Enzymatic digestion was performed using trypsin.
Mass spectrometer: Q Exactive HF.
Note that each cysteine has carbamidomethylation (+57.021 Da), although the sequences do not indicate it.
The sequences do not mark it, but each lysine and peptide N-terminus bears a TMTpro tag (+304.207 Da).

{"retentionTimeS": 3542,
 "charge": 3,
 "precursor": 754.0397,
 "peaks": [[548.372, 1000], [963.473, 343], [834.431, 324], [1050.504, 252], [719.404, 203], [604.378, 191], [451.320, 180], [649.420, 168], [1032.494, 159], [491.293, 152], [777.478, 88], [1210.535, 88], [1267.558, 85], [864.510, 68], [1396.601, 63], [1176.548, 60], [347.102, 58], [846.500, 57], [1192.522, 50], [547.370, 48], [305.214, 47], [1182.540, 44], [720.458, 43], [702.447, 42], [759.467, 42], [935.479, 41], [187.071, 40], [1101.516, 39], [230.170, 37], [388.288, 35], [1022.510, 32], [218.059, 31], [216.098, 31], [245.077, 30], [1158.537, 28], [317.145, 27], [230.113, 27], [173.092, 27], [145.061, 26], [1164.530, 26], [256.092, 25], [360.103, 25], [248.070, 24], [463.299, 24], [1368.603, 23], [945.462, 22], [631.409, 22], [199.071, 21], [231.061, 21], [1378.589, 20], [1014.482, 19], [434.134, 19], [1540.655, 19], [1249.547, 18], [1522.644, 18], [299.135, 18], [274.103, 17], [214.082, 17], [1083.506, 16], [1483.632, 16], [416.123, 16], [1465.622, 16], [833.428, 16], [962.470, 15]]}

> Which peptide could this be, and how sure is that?
WIDDESCGESGATPK
Match probability: 99%

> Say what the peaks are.
internal-SG = 145.061 | internal-AT = 173.092 | internal-GE = 187.071 | internal-SGA = 216.098 | internal-CG = 218.059 | internal-GAT = 230.113 | internal-DD = 231.061 | internal-DE = 245.077 | internal-SC = 248.070 | internal-GES-H2O = 256.092 | internal-GES = 274.103 | whole tag = 305.214 | internal-SGAT = 317.145 | internal-CGE = 347.102 | internal-DDE = 360.103 | internal-ESCG = 434.134 | y1 = 451.320 | a1 = 463.299 | b1 = 491.293 | y2 = 548.372 | b2 = 604.378 | y3-H2O = 631.409 | y3 = 649.420 | y4-H2O = 702.447 | b3 = 719.404 | y4 = 720.458 | y5-H2O = 759.467 | y5 = 777.478 | b4 = 834.431 | y6-H2O = 846.500 | y6 = 864.510 | a5 = 935.479 | b5-H2O = 945.462 | b5 = 963.473 | a6 = 1022.510 | b6-H2O = 1032.494 | b6 = 1050.504 | a7 = 1182.540 | b7-H2O = 1192.522 | b7 = 1210.535 | b8-H2O = 1249.547 | b8 = 1267.558 | a9 = 1368.603 | b9-H2O = 1378.589 | b9 = 1396.601 | b10-H2O = 1465.622 | b10 = 1483.632 | b11-H2O = 1522.644 | b11 = 1540.655

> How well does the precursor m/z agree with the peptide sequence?
Expected m/z 754.0398; deviation -0.1 ppm.

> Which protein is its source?
Archaemetzincin-2 (Amz2, Q400C7), residues 314 to 328.